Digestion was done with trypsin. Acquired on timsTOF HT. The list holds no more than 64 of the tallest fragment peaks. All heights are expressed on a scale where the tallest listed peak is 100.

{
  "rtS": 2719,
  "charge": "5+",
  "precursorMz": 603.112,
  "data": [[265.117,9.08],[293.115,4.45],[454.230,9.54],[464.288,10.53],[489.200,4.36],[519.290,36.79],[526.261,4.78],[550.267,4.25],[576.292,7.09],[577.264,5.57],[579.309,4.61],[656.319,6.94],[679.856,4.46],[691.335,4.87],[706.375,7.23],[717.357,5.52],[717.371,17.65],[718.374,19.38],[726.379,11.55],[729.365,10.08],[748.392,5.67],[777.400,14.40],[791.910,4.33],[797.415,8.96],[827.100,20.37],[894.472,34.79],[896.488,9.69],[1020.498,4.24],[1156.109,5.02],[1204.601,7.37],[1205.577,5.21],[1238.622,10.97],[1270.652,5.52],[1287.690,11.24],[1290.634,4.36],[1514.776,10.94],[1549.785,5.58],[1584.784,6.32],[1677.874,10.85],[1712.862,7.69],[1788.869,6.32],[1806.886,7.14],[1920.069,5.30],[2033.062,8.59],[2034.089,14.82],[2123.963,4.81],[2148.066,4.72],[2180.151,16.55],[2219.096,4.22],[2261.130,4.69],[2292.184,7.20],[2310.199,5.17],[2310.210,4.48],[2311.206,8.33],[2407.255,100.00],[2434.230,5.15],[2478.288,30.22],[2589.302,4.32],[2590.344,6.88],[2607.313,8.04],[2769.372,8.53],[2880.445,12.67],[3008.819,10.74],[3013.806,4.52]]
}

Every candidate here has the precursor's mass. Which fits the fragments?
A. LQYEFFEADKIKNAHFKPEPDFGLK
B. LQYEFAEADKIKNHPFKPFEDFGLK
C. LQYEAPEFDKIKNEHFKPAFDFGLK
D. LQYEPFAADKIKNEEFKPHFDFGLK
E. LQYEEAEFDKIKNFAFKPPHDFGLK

C, namely LQYEAPEFDKIKNEHFKPAFDFGLK.

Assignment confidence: very high
Interpreted peaks: 265.12 [int YE-CO], 293.12 [int YE], 464.29 [y4], 489.20 [int PEFD], 579.31 [y5], 718.37 [y12++], 726.38 [y6], 797.42 [y7], 894.47 [y8], 1549.79 [y13], 1677.87 [y14], 2034.09 [y17], 2292.18 [y19-H2O], 2310.20 [y19], 2311.21 [y19 13C], 2407.26 [y20], 2478.29 [y21], 2589.30 [y22-H2O], 2590.34 [y22-NH3], 2607.31 [y22], 2880.45 [y24-H2O]